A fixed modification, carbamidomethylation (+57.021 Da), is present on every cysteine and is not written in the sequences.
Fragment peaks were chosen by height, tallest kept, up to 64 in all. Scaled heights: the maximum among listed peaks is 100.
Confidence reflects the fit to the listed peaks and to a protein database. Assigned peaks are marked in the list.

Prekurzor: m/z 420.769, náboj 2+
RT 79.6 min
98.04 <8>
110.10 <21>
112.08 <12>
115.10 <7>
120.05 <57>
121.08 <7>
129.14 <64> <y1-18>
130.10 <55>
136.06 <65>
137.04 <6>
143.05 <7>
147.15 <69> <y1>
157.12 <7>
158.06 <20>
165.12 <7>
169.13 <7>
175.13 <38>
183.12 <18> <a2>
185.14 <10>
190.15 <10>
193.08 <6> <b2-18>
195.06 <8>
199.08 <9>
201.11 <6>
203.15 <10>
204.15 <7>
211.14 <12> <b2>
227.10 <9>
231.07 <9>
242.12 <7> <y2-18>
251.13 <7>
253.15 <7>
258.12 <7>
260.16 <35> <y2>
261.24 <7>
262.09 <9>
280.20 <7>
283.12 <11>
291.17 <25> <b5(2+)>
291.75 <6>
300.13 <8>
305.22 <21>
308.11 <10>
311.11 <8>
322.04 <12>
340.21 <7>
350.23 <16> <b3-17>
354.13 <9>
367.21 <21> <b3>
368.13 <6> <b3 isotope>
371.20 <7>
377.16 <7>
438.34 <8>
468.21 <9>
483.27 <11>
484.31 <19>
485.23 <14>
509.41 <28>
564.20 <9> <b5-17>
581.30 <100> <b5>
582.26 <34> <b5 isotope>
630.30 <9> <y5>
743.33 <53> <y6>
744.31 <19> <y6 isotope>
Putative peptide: PLRVDLK (0.98)
Modified residues: none; Molecular formula: C38H69N11O10; Matched intensity: 44%; Cleavages seen: 5 of 6; Cleavage: one end was not made by the enzyme

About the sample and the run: Source organism: Escherichia coli. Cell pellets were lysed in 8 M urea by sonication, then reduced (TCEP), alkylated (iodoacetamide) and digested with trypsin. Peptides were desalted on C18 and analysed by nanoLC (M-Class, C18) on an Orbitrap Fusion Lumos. The proteins had been digested by trypsin. The mass spectrometer was Orbitrap Fusion Lumos. Low-resolution MS/MS; allow 0.5 m/z on fragment masses.